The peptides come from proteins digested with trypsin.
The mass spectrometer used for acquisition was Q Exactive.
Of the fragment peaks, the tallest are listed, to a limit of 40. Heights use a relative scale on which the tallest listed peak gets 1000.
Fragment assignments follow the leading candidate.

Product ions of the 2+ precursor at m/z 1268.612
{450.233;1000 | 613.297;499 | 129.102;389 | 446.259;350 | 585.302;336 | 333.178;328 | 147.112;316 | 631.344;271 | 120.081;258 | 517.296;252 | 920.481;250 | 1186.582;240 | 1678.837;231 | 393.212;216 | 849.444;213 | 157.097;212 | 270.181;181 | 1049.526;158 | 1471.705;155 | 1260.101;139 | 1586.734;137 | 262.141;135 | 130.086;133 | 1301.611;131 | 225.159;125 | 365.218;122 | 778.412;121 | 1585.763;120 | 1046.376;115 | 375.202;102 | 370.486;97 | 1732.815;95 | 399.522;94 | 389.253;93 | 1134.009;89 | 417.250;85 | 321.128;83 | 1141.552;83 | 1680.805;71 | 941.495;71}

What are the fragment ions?
120.081	imm F
129.102	a(2)
130.086	y(1)-NH3
147.112	y(1)
157.097	b(2)
262.141	y(2)
270.181	b(3)
333.178	y(3)
375.202	internal LFN
389.253	a(4)
417.250	b(4)
446.259	y(4)
517.296	y(5)
631.344	y(6)
778.412	y(7)
849.444	y(8)
920.481	y(9)
1049.526	y(10)
1134.009	y(21)(2+)
1186.582	y(11)
1260.101	prec-NH3(2+)
1301.611	y(12)
1471.705	y(14)
1585.763	y(15)
1732.815	y(16)

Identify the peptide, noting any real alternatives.
GVLFNSGEFNGLDHEAAFNAIADK
Confidence: 0.99
Lower-ranked matches: -

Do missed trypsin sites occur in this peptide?
There are none.